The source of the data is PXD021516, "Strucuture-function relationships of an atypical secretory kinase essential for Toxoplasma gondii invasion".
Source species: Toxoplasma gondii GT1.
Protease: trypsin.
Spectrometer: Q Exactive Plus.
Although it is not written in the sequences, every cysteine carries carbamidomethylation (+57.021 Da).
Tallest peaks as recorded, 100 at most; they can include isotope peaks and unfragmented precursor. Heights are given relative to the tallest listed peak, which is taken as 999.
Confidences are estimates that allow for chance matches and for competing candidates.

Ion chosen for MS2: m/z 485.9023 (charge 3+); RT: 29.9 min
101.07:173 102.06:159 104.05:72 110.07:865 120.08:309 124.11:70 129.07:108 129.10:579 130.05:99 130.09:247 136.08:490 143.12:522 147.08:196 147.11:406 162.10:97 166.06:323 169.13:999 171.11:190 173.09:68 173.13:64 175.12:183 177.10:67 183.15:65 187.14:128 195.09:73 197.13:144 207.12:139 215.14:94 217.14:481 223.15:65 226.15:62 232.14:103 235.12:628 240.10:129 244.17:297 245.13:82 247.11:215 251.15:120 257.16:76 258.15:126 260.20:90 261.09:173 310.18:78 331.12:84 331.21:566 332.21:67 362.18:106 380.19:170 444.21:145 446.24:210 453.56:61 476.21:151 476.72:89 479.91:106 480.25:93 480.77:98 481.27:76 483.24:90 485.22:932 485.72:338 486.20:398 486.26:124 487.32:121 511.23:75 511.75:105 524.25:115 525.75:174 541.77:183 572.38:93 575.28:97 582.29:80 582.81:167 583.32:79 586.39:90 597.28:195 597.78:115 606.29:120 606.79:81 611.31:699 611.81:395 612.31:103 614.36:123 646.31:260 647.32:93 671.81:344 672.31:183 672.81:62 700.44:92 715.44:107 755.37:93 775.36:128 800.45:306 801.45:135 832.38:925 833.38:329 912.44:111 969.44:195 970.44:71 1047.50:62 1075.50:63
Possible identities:
1. LMELHGEAEDVGR (99%)
Calculated mass: 1454.6824 Da
Precursor mass error: +1.8 ppm
Backbone bonds with an ion: 12 of 12
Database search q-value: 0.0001
Organism: Toxoplasma gondii
Precursor neutral mass: 1454.685 Da
Matched peaks: [(102.06, "imm(E)"), (104.05, "imm(M)"), (110.07, "imm(H)"), (175.12, "y1+"), (217.14, "a2+"), (232.14, "y2+"), (245.13, "b2+"), (331.21, "y3+"), (332.21, "y3+ iso1"), (362.18, "internal-ELH-H2O"), (380.19, "internal-ELH"), (446.24, "y4+"), (476.21, "y9-H2O++"), (476.72, "y9-H2O++ iso1"), (511.23, "internal-MELH"), (541.77, "y10++"), (575.28, "y5+"), (597.28, "y11-H2O++"), (597.78, "y11-H2O++ iso1"), (606.29, "y11++"), (606.79, "y11++ iso1"), (646.31, "y6+"), (647.32, "y6+ iso1"), (671.81, "y12++"), (672.31, "y12++ iso1"), (672.81, "y12++ iso2"), (775.36, "y7+"), (832.38, "y8+"), (833.38, "y8+ iso1"), (969.44, "y9+"), (970.44, "y9+ iso1")]